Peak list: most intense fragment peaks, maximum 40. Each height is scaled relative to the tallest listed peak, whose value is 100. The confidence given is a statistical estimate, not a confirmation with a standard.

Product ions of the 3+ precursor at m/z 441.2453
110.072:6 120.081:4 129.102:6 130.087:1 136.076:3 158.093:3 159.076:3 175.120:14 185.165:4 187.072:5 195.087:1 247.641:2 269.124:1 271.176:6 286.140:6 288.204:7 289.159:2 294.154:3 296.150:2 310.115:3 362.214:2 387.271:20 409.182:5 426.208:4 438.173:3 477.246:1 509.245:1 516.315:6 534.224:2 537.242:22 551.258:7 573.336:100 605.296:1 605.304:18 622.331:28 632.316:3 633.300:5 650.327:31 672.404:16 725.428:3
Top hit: VGHDQLVGEVIR 99%
Monoisotopic mass: 1320.7150 Da
Error: -0.7 ppm
Precursor neutral mass: 1320.714 Da
Order not shown by the fragments: V1-H3
Peak annotations: 110.072 H immonium, 129.102 a2, 158.093 y1-NH3, 159.076 internal-GE-CO, 175.120 y1, 187.072 internal-GE, 195.087 internal-GH, 269.124 b5++, 271.176 y2-NH3, 286.140 internal-VGE, 288.204 y2, 294.154 b3, 310.115 internal-GHD, 387.271 y3, 409.182 b4, 438.173 internal-GHDQ, 509.245 a5, 516.315 y4, 537.242 b5, 573.336 y5, 622.331 a6, 632.316 b6-H2O, 633.300 b6-NH3, 650.327 b6, 672.404 y6

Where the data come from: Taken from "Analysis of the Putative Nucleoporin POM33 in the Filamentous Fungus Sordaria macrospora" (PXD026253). Organism: Sordaria macrospora. Proteolytic enzyme: trypsin. MS used: Q Exactive HF. Fragment m/z values are singly charged equivalents where a charge could be assigned, and as recorded otherwise.